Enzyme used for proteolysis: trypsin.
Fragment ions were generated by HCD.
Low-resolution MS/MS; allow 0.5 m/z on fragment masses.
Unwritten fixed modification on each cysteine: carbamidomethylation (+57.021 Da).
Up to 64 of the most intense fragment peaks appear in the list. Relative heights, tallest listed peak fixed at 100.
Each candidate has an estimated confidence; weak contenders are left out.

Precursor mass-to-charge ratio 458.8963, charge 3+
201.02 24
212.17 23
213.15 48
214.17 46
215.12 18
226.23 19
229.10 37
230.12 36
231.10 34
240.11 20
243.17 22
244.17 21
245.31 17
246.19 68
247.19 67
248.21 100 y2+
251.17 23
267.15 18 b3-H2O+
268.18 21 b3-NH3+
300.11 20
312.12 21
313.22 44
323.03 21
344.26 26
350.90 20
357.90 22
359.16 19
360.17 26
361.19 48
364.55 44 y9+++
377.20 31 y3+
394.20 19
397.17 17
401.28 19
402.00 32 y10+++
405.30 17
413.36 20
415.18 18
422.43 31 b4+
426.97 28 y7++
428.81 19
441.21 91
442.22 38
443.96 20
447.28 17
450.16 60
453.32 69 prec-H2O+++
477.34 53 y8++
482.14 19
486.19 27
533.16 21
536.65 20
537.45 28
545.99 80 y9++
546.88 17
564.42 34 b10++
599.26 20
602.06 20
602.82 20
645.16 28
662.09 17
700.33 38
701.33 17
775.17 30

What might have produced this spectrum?
1) GNLHTGRFDETK	99%

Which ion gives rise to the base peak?
You are looking at y2+ at m/z 248.21, which corresponds to the last 2 residues (TK), charge 1+.